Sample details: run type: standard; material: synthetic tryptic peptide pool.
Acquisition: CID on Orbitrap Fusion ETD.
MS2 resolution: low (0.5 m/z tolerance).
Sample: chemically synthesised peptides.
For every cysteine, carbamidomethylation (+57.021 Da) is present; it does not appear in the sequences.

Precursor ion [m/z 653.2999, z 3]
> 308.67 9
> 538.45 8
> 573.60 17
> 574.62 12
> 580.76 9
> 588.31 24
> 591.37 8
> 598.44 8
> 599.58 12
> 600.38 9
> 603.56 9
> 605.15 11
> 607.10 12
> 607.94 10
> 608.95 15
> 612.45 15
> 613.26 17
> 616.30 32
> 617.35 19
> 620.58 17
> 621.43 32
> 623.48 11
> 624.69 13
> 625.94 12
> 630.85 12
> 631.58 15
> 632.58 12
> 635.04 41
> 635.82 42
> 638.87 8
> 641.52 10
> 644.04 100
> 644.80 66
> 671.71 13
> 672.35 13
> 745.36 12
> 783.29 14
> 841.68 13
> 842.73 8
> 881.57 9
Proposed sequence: PVEKEAEPM[+15.9949]DAEPAGDTR (90%)
Molecular formula: C80H128N22O33S; Precursor mass error: +2.2 ppm; Bond coverage: 5 of 17; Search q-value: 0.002; Measured neutral mass: 1956.878 Da
What each peak is: 308.67 (y6^2); 588.31 (y11^2 or y16^3); 598.44 (b11-18^2 or y6-18); 616.30 (y6); 621.43 (y17^3); 671.71 (b12^2); 745.36 (y7); 783.29 (b7); 881.57 (y16^2)